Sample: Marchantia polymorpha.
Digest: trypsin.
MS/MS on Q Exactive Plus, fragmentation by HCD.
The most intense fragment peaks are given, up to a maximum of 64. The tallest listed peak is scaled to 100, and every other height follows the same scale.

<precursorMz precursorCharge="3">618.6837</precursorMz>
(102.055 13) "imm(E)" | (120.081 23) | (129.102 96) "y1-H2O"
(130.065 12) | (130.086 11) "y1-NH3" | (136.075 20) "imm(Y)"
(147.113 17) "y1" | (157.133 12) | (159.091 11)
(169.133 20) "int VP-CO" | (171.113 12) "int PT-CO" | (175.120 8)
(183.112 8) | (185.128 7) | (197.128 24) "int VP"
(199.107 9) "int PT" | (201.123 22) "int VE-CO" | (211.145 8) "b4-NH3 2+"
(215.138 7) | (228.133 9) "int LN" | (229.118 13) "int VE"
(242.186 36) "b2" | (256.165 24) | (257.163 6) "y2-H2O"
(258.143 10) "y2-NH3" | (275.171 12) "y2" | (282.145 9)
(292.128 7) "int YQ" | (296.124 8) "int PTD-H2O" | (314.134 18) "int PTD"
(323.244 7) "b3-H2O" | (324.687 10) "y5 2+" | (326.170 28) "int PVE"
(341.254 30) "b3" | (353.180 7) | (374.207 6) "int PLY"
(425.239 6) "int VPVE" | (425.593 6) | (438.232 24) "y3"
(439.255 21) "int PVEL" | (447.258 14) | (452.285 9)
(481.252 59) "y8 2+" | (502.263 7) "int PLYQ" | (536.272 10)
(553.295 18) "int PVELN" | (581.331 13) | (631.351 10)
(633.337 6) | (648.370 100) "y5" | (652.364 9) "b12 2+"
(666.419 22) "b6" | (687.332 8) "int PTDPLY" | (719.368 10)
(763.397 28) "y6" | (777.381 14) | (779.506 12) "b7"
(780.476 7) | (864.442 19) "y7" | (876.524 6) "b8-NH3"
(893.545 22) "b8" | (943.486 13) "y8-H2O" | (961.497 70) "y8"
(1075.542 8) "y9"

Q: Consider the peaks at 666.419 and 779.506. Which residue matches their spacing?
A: With a residue mass of 113.084, leucine or isoleucine (L/I) matches the gap of 113.087.

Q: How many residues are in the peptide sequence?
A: It contains 16 residues.

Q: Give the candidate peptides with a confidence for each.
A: IKVPVELNPTDPLYQK (confidence 99%)